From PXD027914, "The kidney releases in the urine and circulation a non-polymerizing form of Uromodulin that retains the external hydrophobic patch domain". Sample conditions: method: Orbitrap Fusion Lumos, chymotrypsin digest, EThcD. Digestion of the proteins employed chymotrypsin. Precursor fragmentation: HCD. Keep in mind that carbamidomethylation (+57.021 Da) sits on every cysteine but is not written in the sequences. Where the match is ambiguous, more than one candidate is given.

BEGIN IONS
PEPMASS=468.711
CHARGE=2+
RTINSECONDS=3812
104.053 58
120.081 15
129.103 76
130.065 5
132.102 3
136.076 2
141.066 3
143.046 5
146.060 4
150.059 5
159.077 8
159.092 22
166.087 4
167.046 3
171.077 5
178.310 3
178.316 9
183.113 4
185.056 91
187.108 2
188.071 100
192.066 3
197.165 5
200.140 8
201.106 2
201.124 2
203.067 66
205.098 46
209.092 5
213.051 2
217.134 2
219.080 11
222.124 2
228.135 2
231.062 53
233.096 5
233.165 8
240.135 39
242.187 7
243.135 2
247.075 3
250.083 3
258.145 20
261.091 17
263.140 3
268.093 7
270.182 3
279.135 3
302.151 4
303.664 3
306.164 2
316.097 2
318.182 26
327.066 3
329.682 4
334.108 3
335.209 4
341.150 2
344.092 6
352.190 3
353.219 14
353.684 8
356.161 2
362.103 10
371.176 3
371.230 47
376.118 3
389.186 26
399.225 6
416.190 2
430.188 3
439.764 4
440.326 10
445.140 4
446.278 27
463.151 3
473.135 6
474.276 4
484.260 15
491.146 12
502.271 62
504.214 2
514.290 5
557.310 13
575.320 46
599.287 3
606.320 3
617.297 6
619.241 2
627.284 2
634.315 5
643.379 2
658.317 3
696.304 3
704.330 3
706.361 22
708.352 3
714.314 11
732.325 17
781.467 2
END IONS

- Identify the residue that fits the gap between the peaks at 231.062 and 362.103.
  Between the peaks lies a gap of 131.041, matching methionine (M), for which the residue mass is 131.040.

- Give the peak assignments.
  * 203.067 = a2
* 502.271 = int. MEKI
* 104.053 = immonium M
* 231.062 = b2
* 371.230 = int. EKI
* 205.098 = y1
* 575.320 = y4
* 446.278 = y3
* 318.182 = y2
* 389.186 = int. MEK
* 159.092 = immonium W
* 706.361 = y5
* 732.325 = b6
* 353.219 = int. EKI-H2O
* 557.310 = y4-H2O
* 491.146 = b4
* 714.314 = b6-H2O
* 362.103 = b3
* 353.684 = y5²⁺
* 344.092 = b3-H2O
* 473.135 = b4-H2O
* 334.108 = a3
* 704.330 = a6
* 463.151 = a4
* 376.118 = int. DME
* 371.176 = int. MEK-H2O
* 619.241 = b5
* 504.214 = int. DMEK
* 213.051 = b2-H2O

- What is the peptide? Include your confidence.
  1) DDMEKIW 99%

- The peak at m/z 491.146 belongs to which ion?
  m/z 491.146 is due to b4, that is, the first 4 residues (DDME), charge 1+.